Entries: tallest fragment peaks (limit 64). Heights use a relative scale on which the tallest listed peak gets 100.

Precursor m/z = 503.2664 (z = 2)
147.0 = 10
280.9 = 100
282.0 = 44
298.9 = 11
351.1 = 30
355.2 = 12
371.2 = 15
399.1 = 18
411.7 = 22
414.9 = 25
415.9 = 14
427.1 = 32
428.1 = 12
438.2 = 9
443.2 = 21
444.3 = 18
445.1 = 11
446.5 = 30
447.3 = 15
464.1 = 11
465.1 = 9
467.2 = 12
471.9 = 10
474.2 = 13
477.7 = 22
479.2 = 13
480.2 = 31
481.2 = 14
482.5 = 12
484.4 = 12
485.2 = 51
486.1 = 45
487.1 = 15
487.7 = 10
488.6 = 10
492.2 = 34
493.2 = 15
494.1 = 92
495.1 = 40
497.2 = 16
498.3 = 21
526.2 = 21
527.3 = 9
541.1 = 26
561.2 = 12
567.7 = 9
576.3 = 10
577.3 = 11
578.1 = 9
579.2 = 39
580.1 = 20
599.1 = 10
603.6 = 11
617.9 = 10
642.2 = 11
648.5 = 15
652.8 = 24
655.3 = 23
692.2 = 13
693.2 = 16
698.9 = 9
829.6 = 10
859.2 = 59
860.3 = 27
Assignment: [Acetyl]-AAEIVEGFK (high, 99%)
Mods: acetylation on the N-terminus
Precursor error: +0.4 ppm
Share of listed intensity explained: 31%
Precursor neutral mass: 1004.518 Da
Residues whose order the peaks leave open: A1-E3, G7-F8
Assignments: 147.0: y1, 351.1: y3, 427.1: b4, 428.1: b4 isotope, 480.2: y4, 494.1: p-H2O++, 526.2: b5, 527.3: b5 isotope, 579.2: y5, 580.1: y5 isotope, 655.3: b6, 692.2: y6, 859.2: b8, 860.3: b8 isotope

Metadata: The peptides result from digestion with trypsin. Dissociation method: CID. Fragment m/z values are accurate only to about 0.5.